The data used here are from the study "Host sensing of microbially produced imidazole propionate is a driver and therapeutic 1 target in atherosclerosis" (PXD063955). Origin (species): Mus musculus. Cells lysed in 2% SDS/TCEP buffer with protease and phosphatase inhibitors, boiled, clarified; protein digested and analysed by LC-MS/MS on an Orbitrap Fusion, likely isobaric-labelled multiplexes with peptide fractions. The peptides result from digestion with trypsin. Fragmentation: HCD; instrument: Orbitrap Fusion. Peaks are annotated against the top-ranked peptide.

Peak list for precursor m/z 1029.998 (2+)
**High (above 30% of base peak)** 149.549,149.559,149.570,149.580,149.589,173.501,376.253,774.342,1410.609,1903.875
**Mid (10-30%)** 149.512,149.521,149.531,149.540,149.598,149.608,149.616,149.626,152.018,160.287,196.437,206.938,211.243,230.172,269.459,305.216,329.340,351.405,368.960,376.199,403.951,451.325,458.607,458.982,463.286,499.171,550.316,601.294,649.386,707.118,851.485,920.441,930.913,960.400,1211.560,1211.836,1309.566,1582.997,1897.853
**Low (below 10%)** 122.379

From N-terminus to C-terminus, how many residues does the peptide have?
A total of 16 residues.

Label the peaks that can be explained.
774.342 [y6]; 960.400 [y8]; 1309.566 [y11]; 1410.609 [y12]; 376.253 [b1]; 463.286 [b2]; 550.316 [b3]; 649.386 [b4]; 851.485 [b6]; 305.216 [whole tag]

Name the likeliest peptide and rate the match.
[TMTpro]-ASSVTTFTGEPNMC[Carbamidomethyl]PR
How sure: 0.99

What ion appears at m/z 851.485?
What appears at m/z 851.485 is b6, namely the first 6 residues (ASSVTT), charge 1+.

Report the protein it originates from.
Cysteine-rich protein 2 (Crip2, Q9DCT8), residues 113 to 128.

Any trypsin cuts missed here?
No missed sites.